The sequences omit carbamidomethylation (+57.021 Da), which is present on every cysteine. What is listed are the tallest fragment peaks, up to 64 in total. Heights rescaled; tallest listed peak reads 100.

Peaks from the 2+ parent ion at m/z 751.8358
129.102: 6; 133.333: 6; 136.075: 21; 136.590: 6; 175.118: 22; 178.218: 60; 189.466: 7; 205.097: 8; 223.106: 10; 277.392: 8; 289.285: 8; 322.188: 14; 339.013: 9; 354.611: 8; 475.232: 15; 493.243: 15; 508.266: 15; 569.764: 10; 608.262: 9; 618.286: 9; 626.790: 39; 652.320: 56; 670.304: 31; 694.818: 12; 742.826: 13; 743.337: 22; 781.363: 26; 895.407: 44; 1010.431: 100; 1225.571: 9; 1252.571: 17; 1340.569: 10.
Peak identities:
175.118: y1 +R
322.188: y2 +F
508.266: y3 +W
652.320: y5 +GS
781.363: y6 +E
895.407: y7 +N
1010.431: y8 +D
1252.571: y9 +K[GG]
626.790: y9^2
670.304: y10^2 +S
493.243: b3 +YSK[GG]
608.262: b4 +D
475.232: b3-H2O
223.106: a2
742.826: prec-H2O^2
136.075: Y immonium
Proposed sequence: YSK[GG]DNEGSWFR, near certain
Modifications: a diglycine remnant of ubiquitin on K3
Elemental formula: C66H91N19O22
Precursor error: -1.0 ppm
Explained intensity: 69%
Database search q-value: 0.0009
Species: Homo sapiens
Neutral mass: 1501.657 Da
Cleavage: one end was not made by the enzyme
Order taken from the database: G7-S8

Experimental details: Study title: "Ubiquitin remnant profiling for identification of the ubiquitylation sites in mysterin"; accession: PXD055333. The sample was prepared from Homo sapiens. Conditions of this sample: strain: HEK293T; material: cells; extract: K-ε-GG ubiquitin remnant peptide enrichment. The digest was prepared with trypsin. Fragment spectra were generated by HCD and measured on Orbitrap Fusion Lumos.